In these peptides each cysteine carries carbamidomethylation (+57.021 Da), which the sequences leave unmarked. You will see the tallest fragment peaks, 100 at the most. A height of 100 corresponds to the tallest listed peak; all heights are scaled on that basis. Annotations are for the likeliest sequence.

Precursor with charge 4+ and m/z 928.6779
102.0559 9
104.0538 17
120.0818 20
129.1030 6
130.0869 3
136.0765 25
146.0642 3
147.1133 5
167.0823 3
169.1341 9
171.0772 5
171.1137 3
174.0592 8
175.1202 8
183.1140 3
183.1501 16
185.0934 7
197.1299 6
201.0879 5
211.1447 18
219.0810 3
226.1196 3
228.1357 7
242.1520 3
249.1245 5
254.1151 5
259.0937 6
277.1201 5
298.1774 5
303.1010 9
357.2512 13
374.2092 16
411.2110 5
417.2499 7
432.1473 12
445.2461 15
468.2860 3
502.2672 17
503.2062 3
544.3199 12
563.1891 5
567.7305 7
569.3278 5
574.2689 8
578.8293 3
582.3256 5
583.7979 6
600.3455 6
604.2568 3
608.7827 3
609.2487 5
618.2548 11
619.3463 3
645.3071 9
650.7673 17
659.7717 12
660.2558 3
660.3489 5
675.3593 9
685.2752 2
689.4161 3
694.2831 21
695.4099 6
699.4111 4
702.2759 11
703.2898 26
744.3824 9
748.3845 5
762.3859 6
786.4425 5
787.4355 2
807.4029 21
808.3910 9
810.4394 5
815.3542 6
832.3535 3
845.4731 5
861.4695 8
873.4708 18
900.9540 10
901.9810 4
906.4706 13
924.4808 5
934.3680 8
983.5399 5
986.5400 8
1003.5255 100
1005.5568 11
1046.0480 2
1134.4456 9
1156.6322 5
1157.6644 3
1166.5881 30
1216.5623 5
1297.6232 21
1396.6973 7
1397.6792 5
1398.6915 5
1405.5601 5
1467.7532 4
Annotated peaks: 102.0559 [imm. E], 104.0538 [imm. M], 120.0818 [imm. F], 136.0765 [imm. Y], 146.0642 [a1+], 169.1341 [int(PV-CO)], 171.1137 [int(AV)], 174.0592 [b1+], 175.1202 [y1+], 183.1501 [int(PL-CO)], 197.1299 [int(PV)], 201.0879 [int(EA)], 211.1447 [int(PL)], 219.0810 [int(SM)], 259.0937 [int(EE)], 303.1010 [b2+], 374.2092 [int(PLY)], 417.2499 [y3+], 432.1473 [b3+], 445.2461 [int(PLYA)], 502.2672 [y8++], 503.2062 [b8++], 563.1891 [b4+], 567.7305 [b9++], 583.7979 [y9++], 609.2487 [b10-H2O++], 618.2548 [b10++], 659.7717 [b11-H2O++], 660.2558 [b11-NH3++], 675.3593 [int(PLYAVM)], 703.2898 [b12-H2O++], 807.4029 [y6+], 906.4706 [y7+], 934.3680 [b7+], 1003.5255 [y8+], 1134.4456 [b9+], 1166.5881 [y9+], 1297.6232 [y10+], 1396.6973 [y11+], 1405.5601 [b12-H2O+], 1467.7532 [y12+]
Suggested sequence: (+42.01)-MEEMKNEAETTSMVSMPLYAVMYPVFNELER
Chance of being right: 99%
PTMs: acetylation on the N-terminus | Formula: C161H251N37O53S5 | Precursor mass error: +3.7 ppm | Species: Homo sapiens | Precursor neutral mass: 3710.682 Da | Order not fixed by the main ion series: K5-E7, T11-Y19, F26-E28, L29-E30

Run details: The biological source of the sample is Homo sapiens. Experimental condition: material: cell line; strain: IOSE397. Fragmentation technique: HCD.